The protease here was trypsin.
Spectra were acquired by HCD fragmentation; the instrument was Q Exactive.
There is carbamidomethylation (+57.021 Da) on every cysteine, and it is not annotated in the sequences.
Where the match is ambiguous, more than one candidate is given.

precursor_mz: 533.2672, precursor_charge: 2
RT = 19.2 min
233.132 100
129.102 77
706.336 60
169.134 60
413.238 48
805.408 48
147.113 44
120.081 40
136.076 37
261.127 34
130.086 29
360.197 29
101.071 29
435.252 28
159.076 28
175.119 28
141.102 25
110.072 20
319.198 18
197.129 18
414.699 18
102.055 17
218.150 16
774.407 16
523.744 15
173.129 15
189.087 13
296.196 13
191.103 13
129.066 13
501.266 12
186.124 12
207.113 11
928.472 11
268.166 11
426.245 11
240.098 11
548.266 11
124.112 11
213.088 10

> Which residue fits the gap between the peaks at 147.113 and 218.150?
Here the gap is 71.037, a match for alanine (A) with its residue mass of 71.037.

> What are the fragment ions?
y1 +K = 147.113 | y2 +A = 218.150 | y3 +T = 319.198 | y5 +ND = 548.266 | y7 +GT = 706.336 | y8 +V = 805.408 | b2 +M(+15.99)L = 261.127 | b3 +V = 360.197 | y1-H2O = 129.102 | y1-NH3 = 130.086 | b2-CH4SO = 197.129 | b3-CH4SO = 296.196 | a2 = 233.132 | parent-CH4SO^2 = 501.266

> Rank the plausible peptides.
{"M(+15.99)LVGTNDTAK": "firm"}

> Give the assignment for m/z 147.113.
What appears at m/z 147.113 is y1, namely the last residue (K), charge 1+.

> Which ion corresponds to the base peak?
m/z 233.132 is identified as a2, representing the first 2 residues (ML), charge 1+, minus CO.